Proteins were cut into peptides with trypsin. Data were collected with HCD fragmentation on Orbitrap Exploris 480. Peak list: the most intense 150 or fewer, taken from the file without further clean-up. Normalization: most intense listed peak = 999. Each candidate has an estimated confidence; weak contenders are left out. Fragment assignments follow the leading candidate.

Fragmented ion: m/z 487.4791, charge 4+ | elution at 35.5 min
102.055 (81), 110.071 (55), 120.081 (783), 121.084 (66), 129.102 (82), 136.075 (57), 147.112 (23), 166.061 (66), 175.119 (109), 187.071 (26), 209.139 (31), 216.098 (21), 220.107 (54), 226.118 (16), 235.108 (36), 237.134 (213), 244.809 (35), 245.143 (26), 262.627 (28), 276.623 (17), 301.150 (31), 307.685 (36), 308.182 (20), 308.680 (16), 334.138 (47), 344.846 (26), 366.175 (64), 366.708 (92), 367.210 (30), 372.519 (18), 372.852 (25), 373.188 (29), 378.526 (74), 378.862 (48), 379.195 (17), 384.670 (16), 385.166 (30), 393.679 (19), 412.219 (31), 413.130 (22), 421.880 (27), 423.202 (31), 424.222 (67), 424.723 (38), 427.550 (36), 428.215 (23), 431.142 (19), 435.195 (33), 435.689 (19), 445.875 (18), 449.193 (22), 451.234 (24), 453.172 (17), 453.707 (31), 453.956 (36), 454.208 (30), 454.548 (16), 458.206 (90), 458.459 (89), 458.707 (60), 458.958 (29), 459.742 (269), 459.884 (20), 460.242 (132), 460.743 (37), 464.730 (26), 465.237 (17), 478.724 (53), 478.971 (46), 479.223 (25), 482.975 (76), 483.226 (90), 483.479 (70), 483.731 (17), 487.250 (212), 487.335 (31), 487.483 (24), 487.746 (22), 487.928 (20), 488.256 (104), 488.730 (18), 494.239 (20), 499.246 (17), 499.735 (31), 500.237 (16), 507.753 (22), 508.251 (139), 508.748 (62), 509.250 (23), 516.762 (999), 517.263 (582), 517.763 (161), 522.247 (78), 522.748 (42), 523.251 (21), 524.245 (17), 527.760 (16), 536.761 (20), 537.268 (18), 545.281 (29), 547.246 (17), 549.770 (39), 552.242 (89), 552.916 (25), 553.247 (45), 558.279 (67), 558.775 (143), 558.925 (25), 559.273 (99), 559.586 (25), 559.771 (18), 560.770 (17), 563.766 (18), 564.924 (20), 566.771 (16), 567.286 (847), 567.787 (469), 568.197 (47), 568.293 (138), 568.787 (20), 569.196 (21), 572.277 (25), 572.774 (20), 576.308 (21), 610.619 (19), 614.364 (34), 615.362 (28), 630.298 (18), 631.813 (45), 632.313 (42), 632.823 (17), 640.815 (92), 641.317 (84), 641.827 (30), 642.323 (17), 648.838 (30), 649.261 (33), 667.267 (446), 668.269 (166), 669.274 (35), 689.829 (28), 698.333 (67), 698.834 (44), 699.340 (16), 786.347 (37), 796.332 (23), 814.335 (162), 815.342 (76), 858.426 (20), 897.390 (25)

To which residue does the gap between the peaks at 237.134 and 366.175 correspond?
The distance between the peaks is 129.041, which fits the residue mass of glutamate (E), 129.043.

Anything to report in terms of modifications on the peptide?
None.

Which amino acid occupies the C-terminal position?
Arginine, written R.

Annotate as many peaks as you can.
516.762: y9²⁺
567.286: y10²⁺
120.081: immonium F
517.263: y9²⁺ M+1
567.787: y10²⁺ M+1
667.267: b6
459.742: y8²⁺
237.134: b2
668.269: b6 M+1
814.335: b7
517.763: y9²⁺ M+2
558.775: y10-NH3²⁺
508.251: y9-NH3²⁺
568.293: y10²⁺ M+2
460.242: y8²⁺ M+1
175.119: y1
559.273: y10-NH3²⁺ M+1
366.708: y6²⁺
640.815: y11²⁺
483.226: parent-NH3⁴⁺
552.242: b5
641.317: y11²⁺ M+1
102.055: immonium E
482.975: parent-H2O⁴⁺
815.342: b7 M+1
378.526: y10³⁺
483.479: parent-NH3⁴⁺ M+1
424.222: y7²⁺
558.279: y10-H2O²⁺
698.333: y12²⁺
121.084: immonium F M+1
366.175: b3
508.748: y9-NH3²⁺ M+1
110.071: immonium H
378.862: y10³⁺ M+1
334.138: b6²⁺
553.247: b5 M+1
631.813: y11-H2O²⁺
698.834: y12²⁺ M+1
632.313: y11-H2O²⁺ M+1
424.723: y7²⁺ M+1
460.743: y8²⁺ M+2
427.550: y11³⁺
669.274: b6 M+2
244.809: y6³⁺
649.261: b6-H2O
423.202: b4
209.139: a2
367.210: y6²⁺ M+1
344.846: y9³⁺
187.071: internal EG
245.143: y6³⁺ M+1
509.250: y9-NH3²⁺ M+2
796.332: b7-H2O
449.193: b8-H2O²⁺
507.753: y9-H2O²⁺
576.308: y5
216.098: internal TN
431.142: internal EGED
559.771: y10-NH3²⁺ M+2
524.245: a5
453.172: internal HEGE
379.195: y10³⁺ M+2
483.731: parent-NH3⁴⁺ M+2
276.623: b5²⁺
699.340: y12²⁺ M+2

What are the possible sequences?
{"VHEGEDFTNADRGSKER": "high, 99%"}

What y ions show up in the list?
y1, y5, y6, y7, y8, y9, y10, y11 and y12.

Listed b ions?
b2, b3, b4, b5, b6 and b7.